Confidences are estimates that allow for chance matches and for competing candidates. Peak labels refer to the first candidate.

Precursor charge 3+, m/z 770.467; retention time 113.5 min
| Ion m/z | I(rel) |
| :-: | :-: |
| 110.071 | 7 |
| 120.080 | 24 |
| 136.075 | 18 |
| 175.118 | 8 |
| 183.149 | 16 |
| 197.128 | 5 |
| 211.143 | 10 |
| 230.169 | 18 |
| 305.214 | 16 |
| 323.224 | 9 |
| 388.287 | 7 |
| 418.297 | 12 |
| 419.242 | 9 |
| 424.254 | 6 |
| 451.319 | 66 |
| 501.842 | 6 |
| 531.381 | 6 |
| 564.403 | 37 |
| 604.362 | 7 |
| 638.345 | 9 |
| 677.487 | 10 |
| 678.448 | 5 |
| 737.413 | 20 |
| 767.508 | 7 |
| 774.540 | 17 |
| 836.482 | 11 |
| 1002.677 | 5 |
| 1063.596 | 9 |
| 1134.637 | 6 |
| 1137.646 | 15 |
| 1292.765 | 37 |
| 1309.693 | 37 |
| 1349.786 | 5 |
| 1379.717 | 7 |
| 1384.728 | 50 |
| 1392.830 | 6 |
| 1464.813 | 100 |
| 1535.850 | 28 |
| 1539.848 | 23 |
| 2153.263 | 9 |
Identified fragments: {"y1 +K[+304.2071]": 451.32, "y2 +L": 564.40, "y3 +L": 677.49, "y4 +P": 774.54, "b1 +[+304.2071]-I": 418.30, "b8": 1292.77, "b9 +G": 1349.79, "b10 +D": 1464.81, "b11 +A": 1535.85, "b4-NH3": 767.51, "int(PI-CO)": 183.15, "int(PI)": 211.14, "imm(F)": 120.08, "cleaved tag": 305.21}
Putative IDs:
- [+304.2071]-IRPIFVFDGDAPLLK[+304.2071] (0.99)
PTMs: a TMTpro tag on the N-terminus and a TMTpro tag on K15
Monoisotopic mass: 2308.3804 Da
Bond coverage: 8 of 14
From protein: DNA excision repair protein ERCC-5 (Ercc5, P35689)
Position in protein: 70-84
Taxon: Mus musculus
Observed mass: 2308.379 Da
Order not fixed by the main ion series: R2-D8

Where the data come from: organism=Mus musculus. Conditions of this sample: material: chondrocytes; extract: total protein (unenriched); fraction: 10. Cleaved with trypsin. Instrument | Orbitrap Fusion Lumos.